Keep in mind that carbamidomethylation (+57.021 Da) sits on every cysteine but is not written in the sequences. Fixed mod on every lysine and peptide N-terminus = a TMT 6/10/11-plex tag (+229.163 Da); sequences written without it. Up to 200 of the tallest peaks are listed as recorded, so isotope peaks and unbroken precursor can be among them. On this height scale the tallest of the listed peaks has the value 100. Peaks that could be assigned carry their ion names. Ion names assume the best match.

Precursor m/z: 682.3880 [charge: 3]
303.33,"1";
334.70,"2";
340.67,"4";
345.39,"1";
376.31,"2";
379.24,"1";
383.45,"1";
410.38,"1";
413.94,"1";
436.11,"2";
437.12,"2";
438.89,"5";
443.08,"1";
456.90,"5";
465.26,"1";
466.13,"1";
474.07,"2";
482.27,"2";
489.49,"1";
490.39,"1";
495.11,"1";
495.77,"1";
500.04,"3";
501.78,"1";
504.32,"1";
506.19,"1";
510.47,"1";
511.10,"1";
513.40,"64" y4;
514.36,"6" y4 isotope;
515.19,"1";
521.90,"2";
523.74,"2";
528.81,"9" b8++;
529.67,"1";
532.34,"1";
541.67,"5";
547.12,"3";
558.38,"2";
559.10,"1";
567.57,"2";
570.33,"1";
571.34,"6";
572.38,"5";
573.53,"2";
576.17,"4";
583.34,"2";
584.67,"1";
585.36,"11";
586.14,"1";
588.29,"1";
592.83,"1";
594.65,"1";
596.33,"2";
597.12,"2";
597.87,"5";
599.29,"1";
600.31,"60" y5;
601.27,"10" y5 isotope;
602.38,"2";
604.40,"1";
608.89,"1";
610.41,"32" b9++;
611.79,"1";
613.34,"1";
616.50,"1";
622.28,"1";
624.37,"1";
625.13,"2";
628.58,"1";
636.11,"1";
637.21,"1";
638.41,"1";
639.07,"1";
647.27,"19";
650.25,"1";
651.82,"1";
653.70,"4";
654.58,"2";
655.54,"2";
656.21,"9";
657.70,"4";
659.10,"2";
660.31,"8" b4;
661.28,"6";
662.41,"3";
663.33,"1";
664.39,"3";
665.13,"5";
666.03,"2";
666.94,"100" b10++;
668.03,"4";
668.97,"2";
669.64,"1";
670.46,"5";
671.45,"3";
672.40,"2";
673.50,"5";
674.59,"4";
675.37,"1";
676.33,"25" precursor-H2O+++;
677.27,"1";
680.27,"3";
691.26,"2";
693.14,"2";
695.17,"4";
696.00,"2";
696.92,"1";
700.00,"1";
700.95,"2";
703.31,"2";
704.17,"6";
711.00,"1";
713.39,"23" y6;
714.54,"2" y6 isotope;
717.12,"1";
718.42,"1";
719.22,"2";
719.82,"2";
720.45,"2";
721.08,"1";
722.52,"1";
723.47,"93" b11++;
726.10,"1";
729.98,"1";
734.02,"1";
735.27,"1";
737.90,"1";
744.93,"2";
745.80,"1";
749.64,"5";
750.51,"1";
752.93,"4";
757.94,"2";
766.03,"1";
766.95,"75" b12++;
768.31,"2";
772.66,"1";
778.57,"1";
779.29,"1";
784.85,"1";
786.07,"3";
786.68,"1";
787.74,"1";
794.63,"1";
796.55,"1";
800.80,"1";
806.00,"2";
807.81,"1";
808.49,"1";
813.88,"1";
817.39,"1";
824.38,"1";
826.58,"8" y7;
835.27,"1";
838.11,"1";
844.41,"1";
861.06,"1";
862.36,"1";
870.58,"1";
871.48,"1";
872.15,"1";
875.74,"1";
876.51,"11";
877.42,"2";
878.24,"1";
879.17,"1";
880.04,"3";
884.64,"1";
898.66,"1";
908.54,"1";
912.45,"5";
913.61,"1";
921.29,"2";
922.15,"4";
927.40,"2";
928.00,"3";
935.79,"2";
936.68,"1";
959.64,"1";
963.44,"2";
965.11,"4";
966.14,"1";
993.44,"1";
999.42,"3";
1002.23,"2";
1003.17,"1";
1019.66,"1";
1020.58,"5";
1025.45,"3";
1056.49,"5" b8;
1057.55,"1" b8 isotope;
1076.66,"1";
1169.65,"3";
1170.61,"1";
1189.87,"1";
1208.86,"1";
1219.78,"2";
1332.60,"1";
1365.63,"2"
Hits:
1) TTDIPLEGYLLSPIQR	firm, 99%
Formula: C90[13C]4H154N21[15N]O28 | Precursor mass error: +0.7 ppm | Intensity explained: 58% | Bond coverage: 6 of 15 | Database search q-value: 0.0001 | Organism: Mus musculus | Residues the ladder does not order: T1-I4, P5-G8, P13-R16

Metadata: Species sampled: Mus musculus. The digestion used trypsin. MS/MS fragmentation: CID. MS2 resolution: low (0.5 m/z tolerance).